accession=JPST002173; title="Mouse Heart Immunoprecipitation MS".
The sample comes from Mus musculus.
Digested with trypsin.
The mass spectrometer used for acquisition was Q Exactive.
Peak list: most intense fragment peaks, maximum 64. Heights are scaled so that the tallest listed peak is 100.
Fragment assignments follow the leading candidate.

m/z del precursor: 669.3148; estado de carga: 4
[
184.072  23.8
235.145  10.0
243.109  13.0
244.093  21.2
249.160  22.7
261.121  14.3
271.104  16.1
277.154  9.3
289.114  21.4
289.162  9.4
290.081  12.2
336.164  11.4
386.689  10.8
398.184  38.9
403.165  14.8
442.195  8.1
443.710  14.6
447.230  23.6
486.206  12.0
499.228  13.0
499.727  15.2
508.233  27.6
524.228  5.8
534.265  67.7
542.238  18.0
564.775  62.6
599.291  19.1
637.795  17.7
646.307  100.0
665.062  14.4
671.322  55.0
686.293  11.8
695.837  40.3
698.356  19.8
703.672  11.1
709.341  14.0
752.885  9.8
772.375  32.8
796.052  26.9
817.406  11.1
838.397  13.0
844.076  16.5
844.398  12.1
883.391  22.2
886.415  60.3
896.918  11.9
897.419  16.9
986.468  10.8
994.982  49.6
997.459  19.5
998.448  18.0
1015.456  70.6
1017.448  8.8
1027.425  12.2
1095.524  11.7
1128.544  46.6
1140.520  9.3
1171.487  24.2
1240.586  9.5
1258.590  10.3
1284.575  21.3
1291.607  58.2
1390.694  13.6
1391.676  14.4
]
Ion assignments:
y3 289.162
y5 447.230
y6 534.265
y7 671.322
y7^2 336.164
y8 772.375
y8^2 386.689
y9 886.415
y9^2 443.710
y10 1015.456
y10^2 508.233
y11 1128.544
y11^2 564.775
y12 1291.607
y12^2 646.307
y13 1390.694
y13^2 695.837
y16^2 896.918
y18^2 994.982
y19^3 709.341
y23^3 844.076
b4 289.114
b7 686.293
b11 1171.487
b12 1284.575
y10-H2O 997.459
y10-NH3 998.448
y10-H2O^2 499.228
y10-NH3^2 499.727
y12-NH3^2 637.795
y18-NH3^2 986.468
b3-H2O 184.072
b4-H2O 271.104
a4 261.121
parent-NH3^4 665.062
internal-EN 244.093
internal-YL-CO 249.160
internal-YL 277.154
internal-C[+57.0215]E 290.081
internal-PYH 398.184
internal-C[+57.0215]EL 403.165
internal-PVC[+57.0215]E 486.206
internal-PVC[+57.0215]EL 599.291
internal-PVC[+57.0215]ELV 698.356
y23^3 iso1 844.398
y16^2 iso1 897.419
y13 iso1 1391.676
ID: GSGSPYHPVC[+57.0215]ELVYLENTHSSAGGR
Estimated confidence: very high, 99%
Competing matches: n/a
PTMs: carbamidomethylation on C10 | Formula: C114H172N34O39S | Theoretical neutral mass: 2673.2242 Da | Bond coverage: 16 of 24 | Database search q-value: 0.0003 | Source protein: L-threonine aldolase (Tha1, Q6XPS7) | Measured neutral mass: 2673.230 Da